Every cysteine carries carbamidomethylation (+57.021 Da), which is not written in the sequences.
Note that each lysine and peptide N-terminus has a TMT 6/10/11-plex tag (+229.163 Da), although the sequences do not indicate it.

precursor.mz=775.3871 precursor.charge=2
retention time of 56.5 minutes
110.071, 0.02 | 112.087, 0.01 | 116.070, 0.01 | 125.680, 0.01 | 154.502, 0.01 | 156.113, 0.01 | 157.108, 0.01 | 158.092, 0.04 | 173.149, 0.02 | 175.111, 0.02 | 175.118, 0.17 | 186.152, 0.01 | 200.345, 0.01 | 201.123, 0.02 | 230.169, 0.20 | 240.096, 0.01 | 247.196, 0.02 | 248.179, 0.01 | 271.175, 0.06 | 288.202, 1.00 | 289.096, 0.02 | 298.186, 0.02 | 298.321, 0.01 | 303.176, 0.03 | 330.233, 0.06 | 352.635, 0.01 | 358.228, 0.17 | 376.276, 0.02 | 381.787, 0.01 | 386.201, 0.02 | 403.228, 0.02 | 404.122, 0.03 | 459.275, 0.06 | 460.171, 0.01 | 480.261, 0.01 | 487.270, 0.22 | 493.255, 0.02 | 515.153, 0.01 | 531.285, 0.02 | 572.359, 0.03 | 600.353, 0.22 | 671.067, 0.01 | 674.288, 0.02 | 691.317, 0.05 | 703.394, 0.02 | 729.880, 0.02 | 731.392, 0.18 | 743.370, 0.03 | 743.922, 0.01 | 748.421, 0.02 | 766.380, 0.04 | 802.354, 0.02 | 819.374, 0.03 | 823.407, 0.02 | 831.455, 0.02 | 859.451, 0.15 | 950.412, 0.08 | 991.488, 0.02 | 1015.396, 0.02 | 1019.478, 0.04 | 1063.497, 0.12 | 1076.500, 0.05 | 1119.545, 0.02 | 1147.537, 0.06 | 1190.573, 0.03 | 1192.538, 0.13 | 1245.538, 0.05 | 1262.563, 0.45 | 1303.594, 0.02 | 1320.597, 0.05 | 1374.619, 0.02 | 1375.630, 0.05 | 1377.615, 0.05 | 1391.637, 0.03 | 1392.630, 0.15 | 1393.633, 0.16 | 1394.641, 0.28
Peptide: QELMQCGADLR
Confidence: firm, 99%
Other contenders: none
Share of listed intensity explained: 75% | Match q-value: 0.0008 | Species: Felis catus | Precursor neutral mass: 1548.760 Da
Ions assigned:
288.202  y2
1262.563  b9
600.353  b3
487.270  b2
230.169  whole tag
731.392  b4
358.228  b1
175.118  y1
859.451  b5
1192.538  y10
1063.497  y9
950.412  y8
271.175  y2-NH3
1147.537  b8
330.233  a1
459.275  a2
1076.500  b7
1245.538  b9-NH3
691.317  y6
766.380  precursor-H2O²⁺
1019.478  b6
158.092  y1-NH3
404.122  internal-CGAD
572.359  a3
819.374  y7
703.394  a4
831.455  a5
991.488  a6
386.201  y3-NH3
802.354  y7-NH3
403.228  y3
289.096  internal-QC
674.288  y6-NH3
531.285  y5
1119.545  a8
112.087  imm(R-NH3)
157.108  y1-H2O

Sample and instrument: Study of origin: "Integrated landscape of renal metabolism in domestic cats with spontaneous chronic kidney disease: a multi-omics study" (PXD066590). Source species: Felis catus. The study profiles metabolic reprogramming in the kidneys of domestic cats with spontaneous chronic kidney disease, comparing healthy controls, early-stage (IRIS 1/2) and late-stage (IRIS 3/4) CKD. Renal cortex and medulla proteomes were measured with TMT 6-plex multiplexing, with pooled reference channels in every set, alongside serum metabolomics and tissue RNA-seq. Sample details: material: kidney cortex. Proteins were cut into peptides with trypsin. Recorded on Orbitrap Fusion Lumos.